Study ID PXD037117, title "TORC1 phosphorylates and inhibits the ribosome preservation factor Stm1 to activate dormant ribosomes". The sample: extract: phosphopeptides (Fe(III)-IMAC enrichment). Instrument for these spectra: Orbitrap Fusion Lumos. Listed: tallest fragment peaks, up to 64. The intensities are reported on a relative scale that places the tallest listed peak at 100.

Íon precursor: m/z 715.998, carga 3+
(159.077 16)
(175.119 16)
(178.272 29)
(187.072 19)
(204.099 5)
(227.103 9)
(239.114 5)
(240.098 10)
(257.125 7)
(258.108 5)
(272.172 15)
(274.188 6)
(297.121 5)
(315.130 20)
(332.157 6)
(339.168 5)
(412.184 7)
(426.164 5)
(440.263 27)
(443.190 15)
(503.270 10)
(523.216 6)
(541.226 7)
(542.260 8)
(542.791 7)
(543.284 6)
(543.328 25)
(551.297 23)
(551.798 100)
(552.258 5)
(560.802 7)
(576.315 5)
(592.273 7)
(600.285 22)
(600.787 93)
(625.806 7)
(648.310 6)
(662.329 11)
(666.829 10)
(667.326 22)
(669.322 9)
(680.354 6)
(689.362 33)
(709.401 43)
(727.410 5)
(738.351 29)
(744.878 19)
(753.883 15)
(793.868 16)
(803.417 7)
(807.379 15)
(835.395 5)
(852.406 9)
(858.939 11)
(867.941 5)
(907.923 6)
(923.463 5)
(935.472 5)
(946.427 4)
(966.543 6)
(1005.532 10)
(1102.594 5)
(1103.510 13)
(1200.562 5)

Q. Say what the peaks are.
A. 159.077: a2, 175.119: y1, 187.072: b2, 274.188: y2, 297.121: b3-H2O, 315.130: b3, 412.184: int PEGQ, 426.164: b4-NH3, 443.190: b4, 541.226: int PEGQE, 542.260: b5, 543.328: y5, 576.315: y11-H3PO4++, 669.322: int PEGQEK, 689.362: y13-H3PO4++, 709.401: y7-H3PO4, 738.351: y13++, 753.883: y14-H3PO4++, 793.868: y14-H2O++, 803.417: y15-H3PO4++, 807.379: y7, 852.406: y15++, 907.923: y16-NH3++, 935.472: y8, 966.543: y9-H3PO4

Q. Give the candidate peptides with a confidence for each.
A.
1. DAQQVEPEGQEKPS(ph)PATVR (prob. 0.99)

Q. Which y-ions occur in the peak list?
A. y1, y2, y5, y7, y8, y13 and y15.